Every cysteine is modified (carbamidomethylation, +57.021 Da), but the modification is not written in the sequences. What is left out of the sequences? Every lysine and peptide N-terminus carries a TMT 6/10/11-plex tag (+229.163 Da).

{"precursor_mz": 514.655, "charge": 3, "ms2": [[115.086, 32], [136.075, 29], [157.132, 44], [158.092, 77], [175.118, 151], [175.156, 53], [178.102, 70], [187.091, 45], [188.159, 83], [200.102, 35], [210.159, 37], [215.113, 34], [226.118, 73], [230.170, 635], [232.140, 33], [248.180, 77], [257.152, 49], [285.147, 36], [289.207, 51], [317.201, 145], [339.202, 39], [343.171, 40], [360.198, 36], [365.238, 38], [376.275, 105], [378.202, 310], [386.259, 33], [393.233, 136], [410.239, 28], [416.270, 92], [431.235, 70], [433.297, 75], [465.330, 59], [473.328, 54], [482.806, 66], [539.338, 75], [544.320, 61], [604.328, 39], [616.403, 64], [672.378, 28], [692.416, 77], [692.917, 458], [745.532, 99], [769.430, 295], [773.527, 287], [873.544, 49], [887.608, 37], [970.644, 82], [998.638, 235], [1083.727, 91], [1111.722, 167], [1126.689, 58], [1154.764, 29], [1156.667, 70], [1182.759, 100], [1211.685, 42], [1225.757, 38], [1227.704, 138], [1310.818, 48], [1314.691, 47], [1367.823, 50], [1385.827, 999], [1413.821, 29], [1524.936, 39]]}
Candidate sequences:
#1 SVKPQLAQGR - 99%
Modifications: only the fixed ones; Formula: C62[13C]8H122N18[15N]2O18; Calculated monoisotopic mass: 1540.9455 Da; Explained intensity: 45%; Bonds covered: 9 of 9; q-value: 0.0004; Protein: Protein LSM14 homolog A (Lsm14a, Q8K2F8); Organism: Mus musculus; Precursor neutral mass: 1540.943 Da; Order not shown by the fragments: none
Assignments:
| m/z | ion |
|---|---|
| 230.170 | intact tag |
| 769.430 | y7 |
| 773.527 | b3 |
| 998.638 | b5 |
| 1111.722 | b6 |
| 175.118 | y1 |
| 317.201 | b1 |
| 1182.759 | b7 |
| 745.532 | a3 |
| 416.270 | b2 |
| 1083.727 | a6 |
| 970.644 | a5 |
| 158.092 | y1-NH3 |
| 431.235 | y4 |
| 544.320 | y5 |
| 1126.689 | y8 |
| 289.207 | a1 |
| 1310.818 | b8 |
| 343.171 | y3-NH3 |
| 339.202 | int PQL |
| 1225.757 | y9 |
| 360.198 | y3 |
| 215.113 | y2-NH3 |
| 232.140 | y2 |
| 1154.764 | a7 |
| 672.378 | y6 |
| 410.239 | int PQLA |

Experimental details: The sample is from Mus musculus. Organ cryosections UV-crosslinked (254 nm) or not, lysed, poly(A) RNPs captured on LNA2.T beads and RNase-eluted; SP3 digestion, TMT10plex labelling, high-pH fractionation; nano-LC C18 on Orbitrap Fusion Lumos, positive DDA. Experimental condition: strain: C57BL/6J; genotype: wild type. Protein cleavage by trypsin. The experiment used Orbitrap Fusion Lumos as its mass spectrometer.